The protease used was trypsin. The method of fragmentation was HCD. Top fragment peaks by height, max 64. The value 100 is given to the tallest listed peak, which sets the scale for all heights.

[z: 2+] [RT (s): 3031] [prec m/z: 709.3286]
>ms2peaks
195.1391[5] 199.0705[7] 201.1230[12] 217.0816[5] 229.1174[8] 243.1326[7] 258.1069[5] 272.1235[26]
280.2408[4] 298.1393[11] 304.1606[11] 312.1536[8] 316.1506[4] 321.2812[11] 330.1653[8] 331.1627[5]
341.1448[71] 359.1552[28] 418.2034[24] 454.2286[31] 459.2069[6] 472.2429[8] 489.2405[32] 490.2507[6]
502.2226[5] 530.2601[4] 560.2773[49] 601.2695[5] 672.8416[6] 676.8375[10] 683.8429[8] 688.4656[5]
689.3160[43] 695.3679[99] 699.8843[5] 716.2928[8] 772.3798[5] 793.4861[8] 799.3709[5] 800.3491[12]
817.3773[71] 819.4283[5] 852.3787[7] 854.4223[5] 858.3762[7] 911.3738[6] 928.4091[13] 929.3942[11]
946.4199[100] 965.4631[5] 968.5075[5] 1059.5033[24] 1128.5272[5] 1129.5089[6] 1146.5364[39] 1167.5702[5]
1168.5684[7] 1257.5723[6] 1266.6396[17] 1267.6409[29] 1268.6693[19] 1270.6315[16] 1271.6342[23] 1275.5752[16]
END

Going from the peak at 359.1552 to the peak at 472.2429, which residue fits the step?
Gap: 113.0877 | Match: leucine or isoleucine (L/I) | Residue mass: 113.0841

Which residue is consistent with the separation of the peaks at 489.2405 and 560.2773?
Measured gap 71.0368 versus residue mass 71.0371: a match to alanine (A).

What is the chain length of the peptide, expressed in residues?
The peptide is 12 residues long.

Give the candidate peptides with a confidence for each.
[+43.0058]-VESLEQEAANER, very high, 99%

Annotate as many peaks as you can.
199.0705 (internal-ES-H2O); 201.1230 (internal-SL); 217.0816 (internal-ES); 243.1326 (internal-LE); 258.1069 (internal-EQ); 272.1235 (b2); 304.1606 (y2); 312.1536 (internal-ESL-H2O); 330.1653 (internal-ESL); 331.1627 (a3); 341.1448 (b3-H2O); 359.1552 (b3); 418.2034 (y3); 454.2286 (b4-H2O); 459.2069 (internal-ESLE); 472.2429 (b4); 489.2405 (y4); 530.2601 (y9²⁺); 560.2773 (y5); 689.3160 (y6); 799.3709 (y7-H2O); 800.3491 (y7-NH3); 817.3773 (y7); 858.3762 (b7); 928.4091 (y8-H2O); 929.3942 (y8-NH3); 946.4199 (y8); 1059.5033 (y9); 1128.5272 (y10-H2O); 1129.5089 (y10-NH3); 1146.5364 (y10); 1257.5723 (y11-H2O); 1275.5752 (y11)